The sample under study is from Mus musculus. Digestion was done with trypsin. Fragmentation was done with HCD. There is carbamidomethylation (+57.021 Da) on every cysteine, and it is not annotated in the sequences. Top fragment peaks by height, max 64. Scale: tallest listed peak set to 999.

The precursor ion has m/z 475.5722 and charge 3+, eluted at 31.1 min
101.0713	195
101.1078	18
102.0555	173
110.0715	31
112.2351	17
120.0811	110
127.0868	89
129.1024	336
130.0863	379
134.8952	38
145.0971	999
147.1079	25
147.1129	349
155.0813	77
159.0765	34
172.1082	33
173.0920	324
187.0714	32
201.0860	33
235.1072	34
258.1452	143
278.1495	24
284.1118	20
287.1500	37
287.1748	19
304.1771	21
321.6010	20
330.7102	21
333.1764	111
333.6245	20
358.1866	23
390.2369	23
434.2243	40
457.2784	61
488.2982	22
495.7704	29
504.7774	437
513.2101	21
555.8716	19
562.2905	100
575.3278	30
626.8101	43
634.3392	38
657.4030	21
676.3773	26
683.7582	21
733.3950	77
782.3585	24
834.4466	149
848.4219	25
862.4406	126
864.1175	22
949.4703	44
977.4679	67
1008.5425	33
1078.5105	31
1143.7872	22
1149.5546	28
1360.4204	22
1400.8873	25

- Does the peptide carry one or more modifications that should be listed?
  Yes. The peptide carries the following: deamidation on N4.

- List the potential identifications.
  TAEN[Deamidated]FRALSTGEK (confidence 0.99)

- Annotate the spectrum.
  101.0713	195 [unknown]
101.1078	18 [imm K]
102.0555	173 [imm E]
110.0715	31 [unknown]
112.2351	17 [unknown]
120.0811	110 [imm F]
127.0868	89 [unknown]
129.1024	336 [y1-H2O]
130.0863	379 [y1-NH3]
134.8952	38 [unknown]
145.0971	999 [a2]
147.1079	25 [unknown]
147.1129	349 [y1]
155.0813	77 [b2-H2O]
159.0765	34 [int(TG)]
172.1082	33 [unknown]
173.0920	324 [b2]
187.0714	32 [int(GE)]
201.0860	33 [int(AE)]
235.1072	34 [unknown]
258.1452	143 [y2-H2O]
278.1495	24 [unknown]
284.1118	20 [unknown]
287.1500	37 [unknown]
287.1748	19 [unknown]
304.1771	21 [int(FR)]
321.6010	20 [unknown]
330.7102	21 [unknown]
333.1764	111 [y3]
333.6245	20 [unknown]
358.1866	23 [unknown]
390.2369	23 [unknown]
434.2243	40 [y4]
457.2784	61 [unknown]
488.2982	22 [int(FRAL)]
495.7704	29 [y9-H2O^2+]
504.7774	437 [y9^2+]
513.2101	21 [unknown]
555.8716	19 [unknown]
562.2905	100 [y10^2+]
575.3278	30 [unknown]
626.8101	43 [y11^2+]
634.3392	38 [y6]
657.4030	21 [unknown]
676.3773	26 [unknown]
683.7582	21 [unknown]
733.3950	77 [unknown]
782.3585	24 [unknown]
834.4466	149 [unknown]
848.4219	25 [unknown]
862.4406	126 [unknown]
864.1175	22 [unknown]
949.4703	44 [unknown]
977.4679	67 [unknown]
1008.5425	33 [y9]
1078.5105	31 [unknown]
1143.7872	22 [unknown]
1149.5546	28 [b11]
1360.4204	22 [unknown]
1400.8873	25 [unknown]

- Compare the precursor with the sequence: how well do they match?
  Error +0.3 ppm vs. calculated m/z 475.5721.

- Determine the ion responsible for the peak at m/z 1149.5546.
  m/z 1149.5546 is b11: the first 11 residues (TAENFRALSTG), charge 1+.